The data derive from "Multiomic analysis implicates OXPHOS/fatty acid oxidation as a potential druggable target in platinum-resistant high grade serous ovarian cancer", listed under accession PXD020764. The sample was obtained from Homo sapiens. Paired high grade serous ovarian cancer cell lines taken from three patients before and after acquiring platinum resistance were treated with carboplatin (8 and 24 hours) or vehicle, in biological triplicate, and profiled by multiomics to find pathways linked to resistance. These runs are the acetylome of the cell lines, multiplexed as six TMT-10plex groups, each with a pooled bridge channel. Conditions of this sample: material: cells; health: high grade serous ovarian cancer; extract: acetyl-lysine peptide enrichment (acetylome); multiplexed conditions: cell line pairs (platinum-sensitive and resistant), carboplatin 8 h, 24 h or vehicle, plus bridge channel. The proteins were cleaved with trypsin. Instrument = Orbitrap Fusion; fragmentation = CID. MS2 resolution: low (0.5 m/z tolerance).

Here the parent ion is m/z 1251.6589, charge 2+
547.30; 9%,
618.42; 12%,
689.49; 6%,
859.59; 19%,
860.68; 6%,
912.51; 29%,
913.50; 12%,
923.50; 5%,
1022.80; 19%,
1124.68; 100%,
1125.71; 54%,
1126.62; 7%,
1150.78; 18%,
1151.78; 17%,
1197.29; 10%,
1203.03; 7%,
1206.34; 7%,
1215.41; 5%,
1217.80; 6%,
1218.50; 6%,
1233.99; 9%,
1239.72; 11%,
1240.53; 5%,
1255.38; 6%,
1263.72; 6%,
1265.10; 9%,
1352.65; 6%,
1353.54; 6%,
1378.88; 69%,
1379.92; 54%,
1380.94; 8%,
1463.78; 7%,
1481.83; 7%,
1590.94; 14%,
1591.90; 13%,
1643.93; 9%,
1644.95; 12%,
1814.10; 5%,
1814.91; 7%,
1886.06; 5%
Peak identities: y8 at 1124.68, b10 at 1378.88, y8 13C at 1125.71, b10 13C at 1379.92, y6 at 912.51, b6 at 859.59, b7 at 1022.80, b8 at 1150.78, b12 at 1590.94, b12 13C at 1591.90, b4 at 618.42, b13-NH3 at 1644.95, y6 13C at 913.50, y9 at 1239.72, b3 at 547.30, y12 at 1643.93, y11-NH3 at 1463.78, y13 13C at 1814.91, y10 13C at 1353.54, y10 at 1352.65, b9 at 1263.72, b6 13C at 860.68, b5 at 689.49, y13 at 1814.10, y9 13C at 1240.53
Suggested sequence: [+229.1629]-FGIAAK[+42.0106]YQIDPDAC[+57.0215]FSAK[+229.1629]
How sure: 99%
PTMs: a TMT 6/10/11-plex tag on the N-terminus, acetylation on K6, carbamidomethylation on C14 and a TMT 6/10/11-plex tag on K18
Molecular formula: C109[13C]8H178N24[15N]2O32S
Monoisotopic mass: 2501.3030 Da
Explained intensity: 81%
Organism: Homo sapiens